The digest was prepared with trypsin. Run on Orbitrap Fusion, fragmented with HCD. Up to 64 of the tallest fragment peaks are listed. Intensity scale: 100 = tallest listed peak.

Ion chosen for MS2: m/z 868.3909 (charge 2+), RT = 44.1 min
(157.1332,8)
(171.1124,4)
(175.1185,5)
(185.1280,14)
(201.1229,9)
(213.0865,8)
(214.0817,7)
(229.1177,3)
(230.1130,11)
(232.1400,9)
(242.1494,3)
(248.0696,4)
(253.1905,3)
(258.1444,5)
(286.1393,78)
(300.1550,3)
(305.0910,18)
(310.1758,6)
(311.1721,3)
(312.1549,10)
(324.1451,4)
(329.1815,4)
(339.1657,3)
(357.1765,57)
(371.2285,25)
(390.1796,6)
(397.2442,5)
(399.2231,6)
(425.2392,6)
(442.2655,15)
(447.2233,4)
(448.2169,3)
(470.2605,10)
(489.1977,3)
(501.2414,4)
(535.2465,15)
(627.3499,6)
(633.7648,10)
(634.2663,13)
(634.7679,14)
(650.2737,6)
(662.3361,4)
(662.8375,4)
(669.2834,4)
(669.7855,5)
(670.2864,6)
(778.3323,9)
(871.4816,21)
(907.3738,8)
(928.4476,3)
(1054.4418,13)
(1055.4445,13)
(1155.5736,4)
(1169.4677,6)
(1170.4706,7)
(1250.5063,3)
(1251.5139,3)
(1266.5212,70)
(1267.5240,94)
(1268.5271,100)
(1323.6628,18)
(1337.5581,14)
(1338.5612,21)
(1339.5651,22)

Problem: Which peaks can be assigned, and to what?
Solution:
171.1124  b2
175.1185  y1
232.1400  y2
258.1444  a3
286.1393  b3
300.1550  internal-DIA
357.1765  internal-GDIA
371.2285  a4
399.2231  b4
442.2655  a5
448.2169  y4
470.2605  b5
489.1977  internal-PDFE
535.2465  y5
633.7648  y11++
634.2663  y11++ isotope
634.7679  y11++ 2nd isotope
650.2737  y6
669.2834  y12++
669.7855  y12++ isotope
670.2864  y12++ 2nd isotope
778.3323  y7
907.3738  y8
1054.4418  y9
1055.4445  y9 isotope
1169.4677  y10
1170.4706  y10 isotope
1266.5212  y11
1267.5240  y11 isotope
1268.5271  y11 2nd isotope
1337.5581  y12
1338.5612  y12 isotope
1339.5651  y12 2nd isotope

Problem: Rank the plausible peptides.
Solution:
1. LGDIAPDFEQDSSEGR, firm, 99%